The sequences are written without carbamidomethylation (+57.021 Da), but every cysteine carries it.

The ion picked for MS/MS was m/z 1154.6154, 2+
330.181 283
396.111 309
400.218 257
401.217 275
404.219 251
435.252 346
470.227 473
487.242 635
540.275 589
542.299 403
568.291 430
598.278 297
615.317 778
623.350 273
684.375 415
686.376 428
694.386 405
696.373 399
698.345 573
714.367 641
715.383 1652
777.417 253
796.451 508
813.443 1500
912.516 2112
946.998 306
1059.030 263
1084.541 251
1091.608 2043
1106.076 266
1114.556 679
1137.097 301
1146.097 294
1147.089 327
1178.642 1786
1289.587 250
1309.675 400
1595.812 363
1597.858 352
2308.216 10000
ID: SALQSAGVVVSMSPAQLGTTIYK (prob. 90%)
Molecular formula: C101H170N26O33S; Bonds covered: 9 of 22; Species: Mus musculus; Stretches of unproven order: S1-Q4, A6-G7, P14-K23
Assignments:
400.218,b4
470.227,b5-NH3
487.242,b5
540.275,b6-H2O
598.278,b7-NH3
615.317,b7
696.373,b8-H2O
714.367,b8
813.443,b9
912.516,b10
1091.608,y10
1146.097,prec-NH3^2+
1178.642,y11
1309.675,y12
2308.216,prec

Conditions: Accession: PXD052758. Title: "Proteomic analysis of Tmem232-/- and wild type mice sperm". The sample is from Mus musculus. The sample: material: sperm from caudal epididymis; time: 8 weeks old; multiplexed genotypes: Tmem232 knockout and wild type. Proteolysis was carried out with trypsin. Measurements were performed with timsTOF Pro as the instrument. Fragments with a clear isotope pattern were recalculated as singly charged ions.